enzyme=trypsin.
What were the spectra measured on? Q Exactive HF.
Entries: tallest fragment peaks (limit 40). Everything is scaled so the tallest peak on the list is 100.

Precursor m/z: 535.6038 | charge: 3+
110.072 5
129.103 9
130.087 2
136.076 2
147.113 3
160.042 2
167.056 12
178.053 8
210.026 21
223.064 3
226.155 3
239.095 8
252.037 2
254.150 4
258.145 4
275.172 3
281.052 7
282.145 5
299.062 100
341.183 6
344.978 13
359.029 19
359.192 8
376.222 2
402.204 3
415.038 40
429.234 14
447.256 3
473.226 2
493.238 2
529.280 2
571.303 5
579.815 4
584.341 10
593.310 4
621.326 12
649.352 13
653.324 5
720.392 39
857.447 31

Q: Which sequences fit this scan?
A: EGLM[+15.9949]TTVHATTATQK
How sure: 99%

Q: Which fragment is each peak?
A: y1 (147.11); y2 (275.17); y3 (376.22); y4 (447.26); y6 (649.35); y7 (720.39); y8 (857.45); y8++ (429.23); y10++ (529.28); y11++ (579.82); y12++ (653.32); y1-H2O (129.10); y1-NH3 (130.09); y2-NH3 (258.15); y3-NH3 (359.19); y11-NH3++ (571.30); y12-CH4SO++ (621.33); b3-H2O (282.15); immonium H (110.07)